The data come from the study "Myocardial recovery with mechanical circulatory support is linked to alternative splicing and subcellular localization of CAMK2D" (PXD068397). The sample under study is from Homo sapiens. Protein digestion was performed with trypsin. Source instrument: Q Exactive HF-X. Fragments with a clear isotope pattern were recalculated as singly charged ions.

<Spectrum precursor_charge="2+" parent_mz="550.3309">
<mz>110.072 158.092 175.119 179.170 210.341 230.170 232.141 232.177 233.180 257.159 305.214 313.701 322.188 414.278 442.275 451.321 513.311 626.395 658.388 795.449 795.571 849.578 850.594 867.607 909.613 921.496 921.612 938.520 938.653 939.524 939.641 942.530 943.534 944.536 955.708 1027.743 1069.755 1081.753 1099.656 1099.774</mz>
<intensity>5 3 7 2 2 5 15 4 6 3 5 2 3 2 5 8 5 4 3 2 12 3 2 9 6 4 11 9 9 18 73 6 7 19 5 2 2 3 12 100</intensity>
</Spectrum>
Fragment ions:
* 175.12 = y1 +R
* 232.14 = y2 +G
* 658.39 = y6
* 442.28 = b1 +[TMTpro]-H
* 513.31 = b2 +A
* 626.40 = b3 +L
* 158.09 = y1-NH3
* 414.28 = a1
* 1099.66 = p
* 110.07 = immonium H
* 305.21 = whole tag
Candidates, best first:
  [TMTpro]-HALLEGR [highly likely, 90%]
Formula: C42[13C]7H83N13[15N]2O13
Calculated mass: 1098.6470 Da
Error: +0.2 ppm
Share of listed intensity explained: 16%
Bonds covered: 5 of 6
From protein: Alpha-2-macroglobulin receptor-associated protein (LRPAP1, P30533)
Order not fixed by the main ion series: L4-E5